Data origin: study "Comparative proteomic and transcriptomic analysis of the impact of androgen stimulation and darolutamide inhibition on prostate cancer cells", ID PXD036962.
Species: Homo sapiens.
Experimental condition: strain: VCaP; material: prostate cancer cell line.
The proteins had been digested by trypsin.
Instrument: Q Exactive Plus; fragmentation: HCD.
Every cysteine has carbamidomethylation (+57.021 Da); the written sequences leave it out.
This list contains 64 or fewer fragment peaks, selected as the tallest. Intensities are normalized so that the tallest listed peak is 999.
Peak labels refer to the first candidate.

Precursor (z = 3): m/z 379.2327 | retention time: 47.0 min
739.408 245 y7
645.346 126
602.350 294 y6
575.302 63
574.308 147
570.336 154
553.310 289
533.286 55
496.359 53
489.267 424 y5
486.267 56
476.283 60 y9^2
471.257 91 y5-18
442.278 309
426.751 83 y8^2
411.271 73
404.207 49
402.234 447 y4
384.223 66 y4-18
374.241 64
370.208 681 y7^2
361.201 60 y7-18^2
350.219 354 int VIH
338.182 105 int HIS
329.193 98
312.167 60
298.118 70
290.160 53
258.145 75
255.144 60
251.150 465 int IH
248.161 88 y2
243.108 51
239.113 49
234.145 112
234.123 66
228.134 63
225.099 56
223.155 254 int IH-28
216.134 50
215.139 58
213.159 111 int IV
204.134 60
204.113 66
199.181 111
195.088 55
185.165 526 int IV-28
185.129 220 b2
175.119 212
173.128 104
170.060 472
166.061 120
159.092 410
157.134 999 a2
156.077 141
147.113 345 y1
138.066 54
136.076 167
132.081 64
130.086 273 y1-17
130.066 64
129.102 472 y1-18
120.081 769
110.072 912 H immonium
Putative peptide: AIVIHISPGTK - 0.99
PTMs: none | Monoisotopic mass: 1134.6761 Da | Explained intensity: 59% | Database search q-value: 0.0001 | Precursor neutral mass: 1134.676 Da